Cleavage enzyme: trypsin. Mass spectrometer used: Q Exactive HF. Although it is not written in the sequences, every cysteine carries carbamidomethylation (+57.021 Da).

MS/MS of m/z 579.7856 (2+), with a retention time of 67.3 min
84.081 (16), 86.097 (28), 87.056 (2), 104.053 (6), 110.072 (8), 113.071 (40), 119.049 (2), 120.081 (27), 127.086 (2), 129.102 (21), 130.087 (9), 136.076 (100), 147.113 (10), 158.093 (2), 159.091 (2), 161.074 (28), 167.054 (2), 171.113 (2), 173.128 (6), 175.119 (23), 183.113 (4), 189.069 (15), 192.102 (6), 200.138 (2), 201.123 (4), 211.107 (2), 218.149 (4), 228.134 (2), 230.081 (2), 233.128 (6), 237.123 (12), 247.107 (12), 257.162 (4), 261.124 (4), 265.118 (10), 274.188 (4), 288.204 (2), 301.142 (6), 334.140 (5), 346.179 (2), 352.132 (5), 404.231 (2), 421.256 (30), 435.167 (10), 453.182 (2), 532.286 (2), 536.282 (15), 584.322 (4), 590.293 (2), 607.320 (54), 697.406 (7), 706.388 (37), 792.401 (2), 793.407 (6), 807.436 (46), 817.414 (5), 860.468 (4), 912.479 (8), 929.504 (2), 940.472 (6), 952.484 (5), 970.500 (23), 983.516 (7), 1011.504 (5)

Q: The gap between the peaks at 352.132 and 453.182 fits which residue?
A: The peaks are 101.050 apart, matching threonine (T) with residue mass 101.048.

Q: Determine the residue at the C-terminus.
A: Arginine (R).

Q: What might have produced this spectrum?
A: GMYTVADFVR
Confidence: near certain, 99%

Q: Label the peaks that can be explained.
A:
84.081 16 none
86.097 28 none
87.056 2 none
104.053 6 imm. M
110.072 8 none
113.071 40 none
119.049 2 none
120.081 27 imm. F
127.086 2 none
129.102 21 none
130.087 9 none
136.076 100 imm. Y
147.113 10 none
158.093 2 y1-NH3
159.091 2 none
161.074 28 a2
167.054 2 none
171.113 2 int(VA)
173.128 6 int(TV-CO)
175.119 23 y1
183.113 4 int(TV-H2O)
189.069 15 b2
192.102 6 none
200.138 2 none
201.123 4 int(TV)
211.107 2 none
218.149 4 none
228.134 2 none
230.081 2 none
233.128 6 none
237.123 12 int(YT-CO)
247.107 12 int(YT-H2O)
257.162 4 y2-NH3
261.124 4 none
265.118 10 int(YT)
274.188 4 y2
288.204 2 none
301.142 6 none
334.140 5 int(ADF)
346.179 2 none
352.132 5 b3
404.231 2 y3-NH3
421.256 30 y3
435.167 10 b4-H2O
453.182 2 b4
532.286 2 none
536.282 15 y4
584.322 4 none
590.293 2 y5-NH3
607.320 54 y5
697.406 7 none
706.388 37 y6
792.401 2 none
793.407 6 none
807.436 46 y7
817.414 5 none
860.468 4 none
912.479 8 none
929.504 2 none
940.472 6 none
952.484 5 y8-H2O
970.500 23 y8
983.516 7 none
1011.504 5 none